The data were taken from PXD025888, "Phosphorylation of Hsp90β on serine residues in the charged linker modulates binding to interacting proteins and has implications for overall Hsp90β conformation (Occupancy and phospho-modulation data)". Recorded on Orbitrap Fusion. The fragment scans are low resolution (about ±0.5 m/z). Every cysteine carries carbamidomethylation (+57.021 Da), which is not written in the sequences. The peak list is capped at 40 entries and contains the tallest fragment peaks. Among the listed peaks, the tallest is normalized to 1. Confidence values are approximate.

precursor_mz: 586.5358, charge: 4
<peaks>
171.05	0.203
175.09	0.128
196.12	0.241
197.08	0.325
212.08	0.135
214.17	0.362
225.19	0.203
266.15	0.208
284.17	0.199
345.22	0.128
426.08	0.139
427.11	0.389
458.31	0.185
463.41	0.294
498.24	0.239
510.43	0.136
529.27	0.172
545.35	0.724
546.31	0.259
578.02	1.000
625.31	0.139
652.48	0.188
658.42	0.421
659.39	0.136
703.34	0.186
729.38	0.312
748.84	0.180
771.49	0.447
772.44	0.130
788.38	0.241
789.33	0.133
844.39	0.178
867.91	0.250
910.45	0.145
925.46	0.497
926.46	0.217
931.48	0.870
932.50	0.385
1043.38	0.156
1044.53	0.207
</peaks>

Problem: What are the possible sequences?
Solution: VAMSHFEPNEYIHYDLLEK[+8.0142]
ID confidence: 99%

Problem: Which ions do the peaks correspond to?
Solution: 925.46 -> y7 | 771.49 -> y12^2+ | 463.41 -> y7^2+ | 788.38 -> y6 | 498.24 -> b9-18^2+ or a5 | 926.46 -> y7 M+1 | 266.15 -> y2-18 | 171.05 -> b2 | 284.17 -> y2 | 652.48 -> y15^3+ | 748.84 -> y18^3+ | 625.31 -> y5 | 510.43 -> y4 | 789.33 -> y6 M+1

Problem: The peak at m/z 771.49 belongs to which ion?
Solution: m/z: 771.49 | Ion: y12^2+ | Description: the last 12 residues (PNEYIHYDLLEK), charge 2+